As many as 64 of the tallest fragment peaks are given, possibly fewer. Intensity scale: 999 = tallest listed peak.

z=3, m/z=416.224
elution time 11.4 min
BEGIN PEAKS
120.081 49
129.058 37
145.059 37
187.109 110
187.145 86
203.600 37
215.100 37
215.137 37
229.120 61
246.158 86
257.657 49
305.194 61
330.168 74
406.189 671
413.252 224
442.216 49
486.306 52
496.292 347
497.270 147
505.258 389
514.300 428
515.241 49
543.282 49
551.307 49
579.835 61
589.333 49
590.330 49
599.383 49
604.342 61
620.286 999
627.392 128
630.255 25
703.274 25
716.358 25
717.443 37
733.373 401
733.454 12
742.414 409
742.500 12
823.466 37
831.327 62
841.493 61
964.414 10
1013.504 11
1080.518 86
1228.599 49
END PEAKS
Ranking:
- KANVTLDVC[+57.0215]AR (confidence 99%)
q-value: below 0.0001 | Observed mass: 1245.650 Da | Residues whose order the peaks leave open: K1-V4, A10-R11
Peak annotations:
203.600,y3++
229.120,internal LD
246.158,y2+
257.657,b5++
305.194,b6-H2O++
330.168,internal TLD
406.189,y3+
413.252,b4+
486.306,a5+
496.292,b5-H2O+
497.270,b5-NH3+
505.258,y4+
514.300,b5+
620.286,y5+
627.392,b6+
716.358,y6-NH3+
733.373,y6+
742.414,b7+
823.466,b8-H2O+
841.493,b8+

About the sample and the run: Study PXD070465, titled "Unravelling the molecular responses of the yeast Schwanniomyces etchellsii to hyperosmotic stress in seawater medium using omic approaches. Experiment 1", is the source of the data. Sample details: organism: Schwanniomyces etchellsii; strain: CECT 11406; material: yeast cells. Proteolytic enzyme: trypsin. Analysis was carried out on TripleTOF 6600+.